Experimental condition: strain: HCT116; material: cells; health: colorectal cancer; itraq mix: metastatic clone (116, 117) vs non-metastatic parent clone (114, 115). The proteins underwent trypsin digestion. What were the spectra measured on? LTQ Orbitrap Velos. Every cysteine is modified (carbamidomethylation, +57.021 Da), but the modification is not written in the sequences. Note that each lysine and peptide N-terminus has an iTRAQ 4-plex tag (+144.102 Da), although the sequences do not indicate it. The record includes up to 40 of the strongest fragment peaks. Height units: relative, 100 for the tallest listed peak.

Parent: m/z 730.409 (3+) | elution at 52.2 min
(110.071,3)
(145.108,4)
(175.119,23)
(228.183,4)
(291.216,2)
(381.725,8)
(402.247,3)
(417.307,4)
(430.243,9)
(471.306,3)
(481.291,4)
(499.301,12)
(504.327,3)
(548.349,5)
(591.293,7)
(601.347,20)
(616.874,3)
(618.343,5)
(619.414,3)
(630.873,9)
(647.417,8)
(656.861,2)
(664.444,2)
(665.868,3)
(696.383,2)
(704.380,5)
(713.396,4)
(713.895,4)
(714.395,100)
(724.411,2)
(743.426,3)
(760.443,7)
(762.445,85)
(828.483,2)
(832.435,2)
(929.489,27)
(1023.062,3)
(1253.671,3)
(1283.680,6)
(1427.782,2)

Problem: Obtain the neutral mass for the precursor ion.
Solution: 2188.205 Da. Working: subtract the proton mass 1.00728 from the m/z, then multiply by 3.

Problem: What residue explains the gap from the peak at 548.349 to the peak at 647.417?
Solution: Gap of 99.068 observed, consistent with residue mass 99.068 for valine (V).

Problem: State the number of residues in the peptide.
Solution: Residue count: 15.

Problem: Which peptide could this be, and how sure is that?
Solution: KMVDPEKPQLGMIDR
Probability: 0.99

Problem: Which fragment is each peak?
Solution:
| m/z | ion |
|---|---|
| 175.119 | y1 |
| 381.725 | b4++ |
| 402.247 | internal EK |
| 417.307 | b1 |
| 481.291 | internal PEK-H2O |
| 499.301 | internal PEK |
| 548.349 | b2 |
| 591.293 | y5 |
| 601.347 | y9++ |
| 630.873 | b7++ |
| 647.417 | b3 |
| 656.861 | y10-H2O++ |
| 665.868 | y10++ |
| 704.380 | y6 |
| 714.395 | y11++ |
| 724.411 | precursor-H2O+++ |
| 743.426 | b9++ |
| 762.445 | b4 |
| 828.483 | b11++ |
| 832.435 | y7 |
| 929.489 | y8 |
| 1427.782 | y11 |

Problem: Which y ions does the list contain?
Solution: y1, y5, y6, y7, y8, y9, y10 and y11.

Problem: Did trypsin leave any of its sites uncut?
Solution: 1, after K1.